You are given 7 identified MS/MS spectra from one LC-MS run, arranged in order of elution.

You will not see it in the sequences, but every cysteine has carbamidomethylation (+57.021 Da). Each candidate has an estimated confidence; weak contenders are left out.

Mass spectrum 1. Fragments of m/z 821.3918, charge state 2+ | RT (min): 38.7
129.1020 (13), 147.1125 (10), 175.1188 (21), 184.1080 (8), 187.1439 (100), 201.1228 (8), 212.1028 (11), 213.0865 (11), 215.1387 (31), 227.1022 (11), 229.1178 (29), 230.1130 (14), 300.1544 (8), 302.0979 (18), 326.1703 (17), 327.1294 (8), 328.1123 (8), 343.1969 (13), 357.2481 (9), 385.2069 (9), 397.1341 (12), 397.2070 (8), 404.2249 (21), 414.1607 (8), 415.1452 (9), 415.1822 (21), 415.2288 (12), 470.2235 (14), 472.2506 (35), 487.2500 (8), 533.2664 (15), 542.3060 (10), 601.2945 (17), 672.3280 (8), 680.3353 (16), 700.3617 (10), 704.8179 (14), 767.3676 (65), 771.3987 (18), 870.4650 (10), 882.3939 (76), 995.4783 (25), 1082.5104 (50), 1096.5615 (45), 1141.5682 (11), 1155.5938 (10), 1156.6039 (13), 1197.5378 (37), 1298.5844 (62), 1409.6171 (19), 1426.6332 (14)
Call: TLQTDSIDSFETQR isolated at M+1
Match confidence: 90%
Calculated monoisotopic mass: 1639.7689 Da
Bond coverage: 11 of 13
Ion assignments:
129.1020 13 ?
147.1125 10 ?
175.1188 21 y1
184.1080 8 ?
187.1439 100 a2
201.1228 8 internal SI
212.1028 11 internal QT-H2O
213.0865 11 ?
215.1387 31 b2
227.1022 11 ?
229.1178 29 internal ID
230.1130 14 internal QT
300.1544 8 ?
302.0979 18 ?
326.1703 17 b3-NH3
327.1294 8 ?
328.1123 8 ?
343.1969 13 b3
357.2481 9 ?
385.2069 9 ?
397.1341 12 ?
397.2070 8 ?
404.2249 21 y3
414.1607 8 ?
415.1452 9 ?
415.1822 21 ?
415.2288 12 ?
470.2235 14 ?
472.2506 35 ?
487.2500 8 ?
533.2664 15 y4
542.3060 10 ?
601.2945 17 ?
672.3280 8 ?
680.3353 16 y5
700.3617 10 ?
704.8179 14 y12-H2O++
767.3676 65 y6
771.3987 18 ?
870.4650 10 ?
882.3939 76 y7
995.4783 25 y8
1082.5104 50 y9
1096.5615 45 ?
1141.5682 11 ?
1155.5938 10 ?
1156.6039 13 ?
1197.5378 37 y10
1298.5844 62 y11
1409.6171 19 y12-NH3
1426.6332 14 y12

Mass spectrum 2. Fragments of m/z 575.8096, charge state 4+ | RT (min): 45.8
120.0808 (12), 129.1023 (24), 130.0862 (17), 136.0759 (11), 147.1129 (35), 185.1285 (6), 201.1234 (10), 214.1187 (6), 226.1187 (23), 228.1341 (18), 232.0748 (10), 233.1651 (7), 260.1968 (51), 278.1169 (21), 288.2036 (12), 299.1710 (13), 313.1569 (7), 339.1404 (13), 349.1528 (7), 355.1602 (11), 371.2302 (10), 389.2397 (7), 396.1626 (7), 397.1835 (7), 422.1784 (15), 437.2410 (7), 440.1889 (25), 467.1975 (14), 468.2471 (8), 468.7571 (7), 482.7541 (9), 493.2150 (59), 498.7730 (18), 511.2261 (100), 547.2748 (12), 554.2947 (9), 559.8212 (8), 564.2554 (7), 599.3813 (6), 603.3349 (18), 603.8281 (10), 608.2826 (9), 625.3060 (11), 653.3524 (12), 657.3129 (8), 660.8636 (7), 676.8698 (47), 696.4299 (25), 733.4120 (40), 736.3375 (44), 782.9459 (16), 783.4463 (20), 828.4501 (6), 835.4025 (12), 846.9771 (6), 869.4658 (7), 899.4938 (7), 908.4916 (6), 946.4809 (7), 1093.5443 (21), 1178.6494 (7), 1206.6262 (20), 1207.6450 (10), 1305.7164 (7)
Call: [Carbamyl]-ASHTAPQVLFSHREPPLELK
Match confidence: 99%
Calculated monoisotopic mass: 2299.2073 Da
Bond coverage: 14 of 19
Ion assignments:
120.0808 12 imm(F)
129.1023 24 y1-H2O
130.0862 17 y1-NH3
136.0759 11 ?
147.1129 35 y1
185.1285 6 ?
201.1234 10 ?
214.1187 6 ?
226.1187 23 internal PQ
228.1341 18 internal QV
232.0748 10 ?
233.1651 7 ?
260.1968 51 y2
278.1169 21 ?
288.2036 12 ?
299.1710 13 ?
313.1569 7 ?
339.1404 13 b3
349.1528 7 ?
355.1602 11 ?
371.2302 10 y3-H2O
389.2397 7 y3
396.1626 7 ?
397.1835 7 internal SHTA
422.1784 15 b4-H2O
437.2410 7 internal EPPL
440.1889 25 b4
467.1975 14 ?
468.2471 8 ?
468.7571 7 ?
482.7541 9 ?
493.2150 59 b5-H2O
498.7730 18 ?
511.2261 100 b5
547.2748 12 ?
554.2947 9 ?
559.8212 8 y9++
564.2554 7 ?
599.3813 6 y5
603.3349 18 y10++
603.8281 10 ?
608.2826 9 b6
625.3060 11 ?
653.3524 12 ?
657.3129 8 ?
660.8636 7 ?
676.8698 47 y11++
696.4299 25 y6
733.4120 40 y12++
736.3375 44 b7
782.9459 16 y13++
783.4463 20 y13++ 13C
828.4501 6 ?
835.4025 12 b8
846.9771 6 y14++
869.4658 7 ?
899.4938 7 ?
908.4916 6 ?
946.4809 7 ?
1093.5443 21 ?
1178.6494 7 ?
1206.6262 20 ?
1207.6450 10 ?
1305.7164 7 ?

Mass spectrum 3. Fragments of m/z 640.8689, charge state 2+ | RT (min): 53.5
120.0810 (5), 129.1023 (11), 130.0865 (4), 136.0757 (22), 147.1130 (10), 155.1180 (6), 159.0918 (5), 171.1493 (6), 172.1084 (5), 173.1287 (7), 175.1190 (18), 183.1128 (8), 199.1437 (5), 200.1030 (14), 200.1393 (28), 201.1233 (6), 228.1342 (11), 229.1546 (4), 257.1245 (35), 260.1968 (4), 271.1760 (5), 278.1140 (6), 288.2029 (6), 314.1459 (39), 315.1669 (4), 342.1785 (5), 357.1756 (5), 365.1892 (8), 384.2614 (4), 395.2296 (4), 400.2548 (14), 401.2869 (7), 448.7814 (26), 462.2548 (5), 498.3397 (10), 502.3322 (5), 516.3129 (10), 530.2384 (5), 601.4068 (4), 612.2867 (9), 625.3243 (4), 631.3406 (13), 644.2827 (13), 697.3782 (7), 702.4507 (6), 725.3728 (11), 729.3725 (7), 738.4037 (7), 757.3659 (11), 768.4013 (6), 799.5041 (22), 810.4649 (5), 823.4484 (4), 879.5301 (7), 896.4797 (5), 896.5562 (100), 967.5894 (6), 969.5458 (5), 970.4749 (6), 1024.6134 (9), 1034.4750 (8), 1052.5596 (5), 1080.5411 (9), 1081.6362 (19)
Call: [Carbamyl]-GVGGAPPTVTLLR
Match confidence: 99%
Calculated monoisotopic mass: 1279.7248 Da
Bond coverage: 11 of 12
Ion assignments:
120.0810 5 ?
129.1023 11 ?
130.0865 4 ?
136.0757 22 ?
147.1130 10 ?
155.1180 6 ?
159.0918 5 ?
171.1493 6 ?
172.1084 5 a2
173.1287 7 internal TV-CO
175.1190 18 y1
183.1128 8 internal TV-H2O
199.1437 5 ?
200.1030 14 b2
200.1393 28 ?
201.1233 6 internal TV
228.1342 11 ?
229.1546 4 ?
257.1245 35 b3
260.1968 4 ?
271.1760 5 y2-NH3
278.1140 6 ?
288.2029 6 y2
314.1459 39 b4
315.1669 4 ?
342.1785 5 ?
357.1756 5 ?
365.1892 8 ?
384.2614 4 y3-NH3
395.2296 4 internal PPTV
400.2548 14 y7++
401.2869 7 y3
448.7814 26 y8++
462.2548 5 ?
498.3397 10 ?
502.3322 5 y4
516.3129 10 ?
530.2384 5 ?
601.4068 4 y5
612.2867 9 ?
625.3243 4 ?
631.3406 13 ?
644.2827 13 ?
697.3782 7 ?
702.4507 6 y6
725.3728 11 ?
729.3725 7 ?
738.4037 7 ?
757.3659 11 ?
768.4013 6 ?
799.5041 22 y7
810.4649 5 ?
823.4484 4 ?
879.5301 7 y8-NH3
896.4797 5 ?
896.5562 100 y8
967.5894 6 y9
969.5458 5 ?
970.4749 6 ?
1024.6134 9 y10
1034.4750 8 ?
1052.5596 5 ?
1080.5411 9 ?
1081.6362 19 y11

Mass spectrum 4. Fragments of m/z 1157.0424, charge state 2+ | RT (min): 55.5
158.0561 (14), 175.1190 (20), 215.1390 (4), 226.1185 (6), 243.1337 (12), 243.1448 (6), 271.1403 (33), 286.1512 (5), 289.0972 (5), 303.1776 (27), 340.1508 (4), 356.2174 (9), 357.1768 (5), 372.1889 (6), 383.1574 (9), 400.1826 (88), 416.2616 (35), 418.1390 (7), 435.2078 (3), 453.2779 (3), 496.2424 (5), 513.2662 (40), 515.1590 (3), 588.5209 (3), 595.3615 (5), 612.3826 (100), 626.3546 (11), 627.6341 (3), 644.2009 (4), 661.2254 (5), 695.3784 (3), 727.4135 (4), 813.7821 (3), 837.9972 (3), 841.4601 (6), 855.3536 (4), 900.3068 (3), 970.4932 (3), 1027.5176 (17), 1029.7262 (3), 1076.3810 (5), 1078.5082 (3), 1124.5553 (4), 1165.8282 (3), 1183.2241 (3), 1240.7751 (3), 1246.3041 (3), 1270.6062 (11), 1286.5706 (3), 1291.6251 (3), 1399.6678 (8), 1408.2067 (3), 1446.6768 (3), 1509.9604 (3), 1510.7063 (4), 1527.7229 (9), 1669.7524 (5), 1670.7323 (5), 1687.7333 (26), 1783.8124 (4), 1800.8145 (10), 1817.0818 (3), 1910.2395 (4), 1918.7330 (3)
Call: [Carbamyl]-NIELICQENEGENDPVLQR
Match confidence: 99%
Calculated monoisotopic mass: 2312.0703 Da
Bond coverage: 14 of 18
Ion assignments:
158.0561 14 b1
175.1190 20 y1
215.1390 4 internal IE-CO
226.1185 6 ?
243.1337 12 internal IE
243.1448 6 a2
271.1403 33 b2
286.1512 5 y2-NH3
289.0972 5 internal CQ
303.1776 27 y2
340.1508 4 ?
356.2174 9 internal IEL
357.1768 5 ?
372.1889 6 a3
383.1574 9 b3-NH3
400.1826 88 b3
416.2616 35 y3
418.1390 7 internal CQE
435.2078 3 ?
453.2779 3 ?
496.2424 5 b4-NH3
513.2662 40 b4
515.1590 3 ?
588.5209 3 ?
595.3615 5 y5-NH3
612.3826 100 y5
626.3546 11 b5
627.6341 3 ?
644.2009 4 ?
661.2254 5 ?
695.3784 3 ?
727.4135 4 y6
813.7821 3 ?
837.9972 3 ?
841.4601 6 y7
855.3536 4 ?
900.3068 3 ?
970.4932 3 y8
1027.5176 17 y9
1029.7262 3 ?
1076.3810 5 ?
1078.5082 3 y18++
1124.5553 4 ?
1165.8282 3 ?
1183.2241 3 ?
1240.7751 3 ?
1246.3041 3 ?
1270.6062 11 y11
1286.5706 3 b10
1291.6251 3 ?
1399.6678 8 ?
1408.2067 3 ?
1446.6768 3 ?
1509.9604 3 ?
1510.7063 4 ?
1527.7229 9 ?
1669.7524 5 ?
1670.7323 5 ?
1687.7333 26 y14
1783.8124 4 ?
1800.8145 10 y15
1817.0818 3 ?
1910.2395 4 ?
1918.7330 3 ?

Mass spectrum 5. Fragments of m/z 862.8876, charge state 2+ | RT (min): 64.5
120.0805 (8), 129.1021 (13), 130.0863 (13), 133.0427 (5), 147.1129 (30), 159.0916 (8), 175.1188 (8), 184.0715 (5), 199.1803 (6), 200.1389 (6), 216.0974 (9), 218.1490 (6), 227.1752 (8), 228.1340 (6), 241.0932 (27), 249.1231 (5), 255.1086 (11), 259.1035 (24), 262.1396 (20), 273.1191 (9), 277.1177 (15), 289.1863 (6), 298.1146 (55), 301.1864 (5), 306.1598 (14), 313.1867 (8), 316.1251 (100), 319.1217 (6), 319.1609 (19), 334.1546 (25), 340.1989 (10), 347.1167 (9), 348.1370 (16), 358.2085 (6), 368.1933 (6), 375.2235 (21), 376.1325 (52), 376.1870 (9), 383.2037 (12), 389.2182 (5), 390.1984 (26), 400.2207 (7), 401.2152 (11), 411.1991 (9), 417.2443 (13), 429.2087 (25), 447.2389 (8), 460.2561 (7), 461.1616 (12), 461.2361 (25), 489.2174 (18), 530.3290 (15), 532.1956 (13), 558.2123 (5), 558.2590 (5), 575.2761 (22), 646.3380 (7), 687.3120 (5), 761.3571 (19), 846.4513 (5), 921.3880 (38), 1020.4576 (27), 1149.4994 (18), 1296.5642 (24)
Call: [Carbamyl]-GTGGIFEVCWNAAGDK
Match confidence: 99%
Calculated monoisotopic mass: 1723.7624 Da
Bond coverage: 13 of 15
Ion assignments:
120.0805 8 imm(F)
129.1021 13 y1-H2O
130.0863 13 y1-NH3
133.0427 5 imm(C(cam))
147.1129 30 y1
159.0916 8 imm(W)
175.1188 8 ?
184.0715 5 b2-H2O
199.1803 6 ?
200.1389 6 ?
216.0974 9 internal TGG
218.1490 6 ?
227.1752 8 ?
228.1340 6 internal GGI
241.0932 27 b3-H2O
249.1231 5 internal FE-CO
255.1086 11 ?
259.1035 24 b3
262.1396 20 y2
273.1191 9 ?
277.1177 15 internal FE
289.1863 6 ?
298.1146 55 b4-H2O
301.1864 5 ?
306.1598 14 ?
313.1867 8 ?
316.1251 100 b4
319.1217 6 internal CW-CO
319.1609 19 y3
334.1546 25 ?
340.1989 10 ?
347.1167 9 internal CW
348.1370 16 ?
358.2085 6 ?
368.1933 6 ?
375.2235 21 ?
376.1325 52 ?
376.1870 9 internal FEV
383.2037 12 ?
389.2182 5 ?
390.1984 26 y4
400.2207 7 ?
401.2152 11 a5
411.1991 9 b5-H2O
417.2443 13 ?
429.2087 25 b5
447.2389 8 ?
460.2561 7 ?
461.1616 12 internal CWN
461.2361 25 y5
489.2174 18 ?
530.3290 15 ?
532.1956 13 internal CWNA
558.2123 5 ?
558.2590 5 ?
575.2761 22 y6
646.3380 7 ?
687.3120 5 b7-H2O
761.3571 19 y7
846.4513 5 ?
921.3880 38 y8
1020.4576 27 y9
1149.4994 18 y10
1296.5642 24 y11

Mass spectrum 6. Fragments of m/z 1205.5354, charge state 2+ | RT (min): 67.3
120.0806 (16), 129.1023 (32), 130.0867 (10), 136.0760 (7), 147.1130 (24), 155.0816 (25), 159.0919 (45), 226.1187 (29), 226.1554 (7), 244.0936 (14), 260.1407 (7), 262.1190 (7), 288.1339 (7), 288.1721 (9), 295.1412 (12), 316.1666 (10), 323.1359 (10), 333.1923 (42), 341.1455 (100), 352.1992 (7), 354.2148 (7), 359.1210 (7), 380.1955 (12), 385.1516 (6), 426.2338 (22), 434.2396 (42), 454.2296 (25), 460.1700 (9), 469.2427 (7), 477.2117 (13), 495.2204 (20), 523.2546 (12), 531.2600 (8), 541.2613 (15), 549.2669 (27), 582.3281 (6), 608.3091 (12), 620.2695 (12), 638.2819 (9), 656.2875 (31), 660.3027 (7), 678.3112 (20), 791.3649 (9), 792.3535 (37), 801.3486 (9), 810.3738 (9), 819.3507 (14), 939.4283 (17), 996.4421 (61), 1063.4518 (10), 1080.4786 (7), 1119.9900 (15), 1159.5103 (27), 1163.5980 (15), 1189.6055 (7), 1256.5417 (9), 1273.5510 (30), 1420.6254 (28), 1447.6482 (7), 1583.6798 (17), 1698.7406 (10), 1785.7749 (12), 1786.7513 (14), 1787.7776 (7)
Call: [Carbamyl]-KPGADLSDYFNYGFNEDTWK
Match confidence: 99%
Calculated monoisotopic mass: 2409.0550 Da
Bond coverage: 13 of 19
Ion assignments:
120.0806 16 imm(F)
129.1023 32 y1-H2O
130.0867 10 y1-NH3
136.0760 7 imm(Y)
147.1130 24 y1
155.0816 25 internal PG
159.0919 45 imm(W)
226.1187 29 internal PGA
226.1554 7 ?
244.0936 14 internal NE
260.1407 7 internal TW-CO
262.1190 7 internal FN
288.1339 7 internal TW
288.1721 9 ?
295.1412 12 ?
316.1666 10 y2-NH3
323.1359 10 ?
333.1923 42 y2
341.1455 100 internal PGAD
352.1992 7 ?
354.2148 7 ?
359.1210 7 internal NED
380.1955 12 b4-NH3
385.1516 6 ?
426.2338 22 ?
434.2396 42 y3
454.2296 25 internal PGADL
460.1700 9 internal NEDT
469.2427 7 ?
477.2117 13 ?
495.2204 20 b5-NH3
523.2546 12 ?
531.2600 8 y4-H2O
541.2613 15 internal PGADLS
549.2669 27 y4
582.3281 6 ?
608.3091 12 b6-NH3
620.2695 12 ?
638.2819 9 ?
656.2875 31 ?
660.3027 7 y5-H2O
678.3112 20 y5
791.3649 9 ?
792.3535 37 y6
801.3486 9 b14-NH3++
810.3738 9 b8-NH3
819.3507 14 ?
939.4283 17 y7
996.4421 61 y8
1063.4518 10 ?
1080.4786 7 ?
1119.9900 15 y19++
1159.5103 27 y9
1163.5980 15 ?
1189.6055 7 ?
1256.5417 9 ?
1273.5510 30 y10
1420.6254 28 y11
1447.6482 7 ?
1583.6798 17 y12
1698.7406 10 ?
1785.7749 12 ?
1786.7513 14 ?
1787.7776 7 ?

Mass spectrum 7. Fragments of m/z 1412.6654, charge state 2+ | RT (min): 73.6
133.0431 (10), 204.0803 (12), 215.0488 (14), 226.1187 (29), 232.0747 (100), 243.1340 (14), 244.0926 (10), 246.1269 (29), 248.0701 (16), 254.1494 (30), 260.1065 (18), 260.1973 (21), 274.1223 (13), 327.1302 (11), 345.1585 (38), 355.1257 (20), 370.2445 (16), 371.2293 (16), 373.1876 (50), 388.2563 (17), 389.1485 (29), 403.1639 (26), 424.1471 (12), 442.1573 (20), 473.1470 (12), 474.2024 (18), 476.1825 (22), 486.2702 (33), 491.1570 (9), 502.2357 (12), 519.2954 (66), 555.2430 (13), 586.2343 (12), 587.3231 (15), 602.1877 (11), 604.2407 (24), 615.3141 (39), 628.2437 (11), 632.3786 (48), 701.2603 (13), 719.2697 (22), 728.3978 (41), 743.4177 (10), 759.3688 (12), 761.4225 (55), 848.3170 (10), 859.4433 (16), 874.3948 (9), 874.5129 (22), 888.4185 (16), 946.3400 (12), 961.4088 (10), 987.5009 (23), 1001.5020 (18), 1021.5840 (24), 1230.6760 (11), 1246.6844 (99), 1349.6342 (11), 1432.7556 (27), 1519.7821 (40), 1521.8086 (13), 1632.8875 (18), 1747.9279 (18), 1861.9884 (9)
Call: ACIEN[Deamidated]GASCIDISGEPQFLELMQLK
Match confidence: 99%
Calculated monoisotopic mass: 2823.3129 Da
Bond coverage: 15 of 24
Ion assignments:
133.0431 10 imm(C(cam))
204.0803 12 a2
215.0488 14 ?
226.1187 29 internal PQ
232.0747 100 b2
243.1340 14 internal IE
244.0926 10 internal N[Deamidated]GA
246.1269 29 internal CI-CO
248.0701 16 internal SC
254.1494 30 ?
260.1065 18 internal MQ
260.1973 21 y2
274.1223 13 internal CI
327.1302 11 ?
345.1585 38 b3
355.1257 20 ?
370.2445 16 y3-H2O
371.2293 16 y3-NH3
373.1876 50 internal PQF
388.2563 17 y3
389.1485 29 internal CID
403.1639 26 internal CIE
424.1471 12 ?
442.1573 20 ?
473.1470 12 ?
474.2024 18 b4
476.1825 22 internal SCID
486.2702 33 internal PQFL
491.1570 9 ?
502.2357 12 internal CIDI
519.2954 66 y4
555.2430 13 ?
586.2343 12 ?
587.3231 15 ?
602.1877 11 ?
604.2407 24 ?
615.3141 39 internal PQFLE
628.2437 11 b6-H2O
632.3786 48 y5
701.2603 13 ?
719.2697 22 ?
728.3978 41 internal PQFLEL
743.4177 10 y6-H2O
759.3688 12 ?
761.4225 55 y6
848.3170 10 ?
859.4433 16 ?
874.3948 9 ?
874.5129 22 y7
888.4185 16 ?
946.3400 12 b9-H2O
961.4088 10 ?
987.5009 23 ?
1001.5020 18 ?
1021.5840 24 y8
1230.6760 11 ?
1246.6844 99 y10
1349.6342 11 ?
1432.7556 27 y12
1519.7821 40 y13
1521.8086 13 ?
1632.8875 18 y14
1747.9279 18 y15
1861.9884 9 ?

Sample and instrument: The sample comes from Homo sapiens. Sample conditions: clinical group: histologically normal; time: adult; material: monocytes; extract: basic reversed-phase peptide fractionation; method: basic reversed-phase fractionation, LTQ Orbitrap Elite; fraction: 24. Proteins were digested with trypsin. Fragmentation = HCD.